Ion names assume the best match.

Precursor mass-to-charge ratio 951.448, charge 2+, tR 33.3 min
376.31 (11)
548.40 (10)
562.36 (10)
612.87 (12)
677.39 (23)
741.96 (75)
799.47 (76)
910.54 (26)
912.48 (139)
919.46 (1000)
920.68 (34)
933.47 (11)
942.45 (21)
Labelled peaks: 376.31 = y1 | 562.36 = y2 | 677.39 = y8(2+) | 741.96 = y9(2+) | 799.47 = y10(2+) | 942.45 = p-18(2+)
Potential peptides:
  (ac)-M(ox)DDEEETYRLWK(tmt) [high, 90%]
Molecular formula: C80[13C]4H125N18[15N]O29S; Calculated mass: 1900.8716 Da; Precursor neutral mass: 1900.881 Da; Residues whose order the peaks leave open: M1-D2, E5-L10

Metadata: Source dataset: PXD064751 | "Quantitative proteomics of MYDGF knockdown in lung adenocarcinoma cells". The sample comes from Homo sapiens. Protease for the digest: trypsin. Instrument: Orbitrap Fusion Lumos, CID. MS2 resolution: low (0.5 m/z tolerance).